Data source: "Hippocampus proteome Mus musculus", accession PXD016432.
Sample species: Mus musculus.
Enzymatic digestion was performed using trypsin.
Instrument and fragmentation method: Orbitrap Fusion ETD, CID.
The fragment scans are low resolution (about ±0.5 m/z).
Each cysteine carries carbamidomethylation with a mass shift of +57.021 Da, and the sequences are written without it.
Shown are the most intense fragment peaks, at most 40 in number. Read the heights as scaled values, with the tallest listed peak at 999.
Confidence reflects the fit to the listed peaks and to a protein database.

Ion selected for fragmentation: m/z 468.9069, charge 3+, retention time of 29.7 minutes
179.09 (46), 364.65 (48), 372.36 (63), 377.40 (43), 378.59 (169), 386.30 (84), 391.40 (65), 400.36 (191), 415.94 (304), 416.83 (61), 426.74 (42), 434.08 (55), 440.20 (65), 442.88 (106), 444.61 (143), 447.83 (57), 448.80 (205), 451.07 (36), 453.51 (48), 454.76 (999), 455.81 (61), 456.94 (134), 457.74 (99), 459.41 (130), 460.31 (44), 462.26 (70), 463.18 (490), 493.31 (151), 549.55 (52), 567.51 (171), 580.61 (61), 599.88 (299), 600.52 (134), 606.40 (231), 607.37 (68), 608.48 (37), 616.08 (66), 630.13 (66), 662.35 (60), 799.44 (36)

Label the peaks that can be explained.
493.31 = y4 | 606.40 = y5 +L | 372.36 = y6++ +H | 549.55 = y9++ +RPT | 599.88 = y10++ +T | 662.35 = b5 | 799.44 = b6 +H | 456.94 = b7++ +L | 179.09 = a1 | 400.36 = b6++ or y10+++ | 463.18 = parent-H2O+++ | 607.37 = y5 13C

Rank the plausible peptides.
[+43.0058]-YTRPTHLSCVK, probability 0.85

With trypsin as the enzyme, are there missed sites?
The peptide contains none.

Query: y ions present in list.
y4, y5, y6, y9 and y10.

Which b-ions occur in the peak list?
b5, b6 and b7.